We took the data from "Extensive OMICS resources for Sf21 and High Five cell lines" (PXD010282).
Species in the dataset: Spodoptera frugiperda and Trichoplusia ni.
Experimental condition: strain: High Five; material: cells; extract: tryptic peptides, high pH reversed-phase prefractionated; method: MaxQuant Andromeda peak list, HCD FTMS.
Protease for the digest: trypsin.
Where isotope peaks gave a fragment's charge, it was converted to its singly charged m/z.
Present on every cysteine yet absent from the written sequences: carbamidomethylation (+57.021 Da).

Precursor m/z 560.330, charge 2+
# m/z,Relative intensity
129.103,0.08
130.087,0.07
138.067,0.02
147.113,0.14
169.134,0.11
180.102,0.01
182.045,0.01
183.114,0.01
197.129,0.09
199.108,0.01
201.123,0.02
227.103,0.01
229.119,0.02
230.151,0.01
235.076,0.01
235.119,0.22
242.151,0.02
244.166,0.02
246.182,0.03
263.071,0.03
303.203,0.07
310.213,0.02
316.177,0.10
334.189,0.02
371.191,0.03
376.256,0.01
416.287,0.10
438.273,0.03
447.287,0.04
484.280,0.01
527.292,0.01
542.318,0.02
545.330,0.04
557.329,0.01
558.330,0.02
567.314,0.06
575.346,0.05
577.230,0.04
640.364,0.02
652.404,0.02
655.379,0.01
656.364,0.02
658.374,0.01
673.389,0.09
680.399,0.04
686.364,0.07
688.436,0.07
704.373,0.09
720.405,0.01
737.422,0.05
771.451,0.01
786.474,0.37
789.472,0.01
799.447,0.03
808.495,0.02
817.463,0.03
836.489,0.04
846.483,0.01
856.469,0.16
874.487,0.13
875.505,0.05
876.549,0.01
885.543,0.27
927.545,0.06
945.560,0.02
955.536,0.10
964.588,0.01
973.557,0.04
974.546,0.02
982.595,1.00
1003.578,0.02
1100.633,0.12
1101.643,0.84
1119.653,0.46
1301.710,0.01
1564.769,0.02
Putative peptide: HPVLQELGVK
Match confidence: 0.99
Formula: C51H86N14O14 | Monoisotopic mass: 1118.6448 Da | Intensity explained: 70% | From protein: protein kinase C (LOC113491871, A0A7E5V9B5) | Order taken from the database: none
Annotated peaks: 147.113 y(1) +K, 246.182 y(2) +V, 303.203 y(3) +G, 416.287 y(4) +L, 545.330 y(5) +E, 673.389 y(6) +Q, 786.474 y(7) +L, 885.543 y(8) +V, 982.595 y(9) +P, 235.119 b(2) +HP, 334.189 b(3) +V, 704.373 b(6) +LQE, 817.463 b(7) +L, 874.487 b(8) +G, 973.557 b(9) +V, 129.103 y(1)-H2O, 130.087 y(1)-NH3, 655.379 y(6)-H2O, 656.364 y(6)-NH3, 964.588 y(9)-H2O, 316.177 b(3)-H2O, 686.364 b(6)-H2O, 799.447 b(7)-H2O, 856.469 b(8)-H2O, 955.536 b(9)-H2O, 846.483 a(8), 945.560 a(9), 1119.653 precursor, 169.134 internal-PV-CO, 197.129 internal-PV, 242.151 internal-LQ, 310.213 internal-PVL, 371.191 internal-LQE, 438.273 internal-PVLQ, 484.280 internal-LQEL, 567.314 internal-PVLQE, 680.399 internal-PVLQEL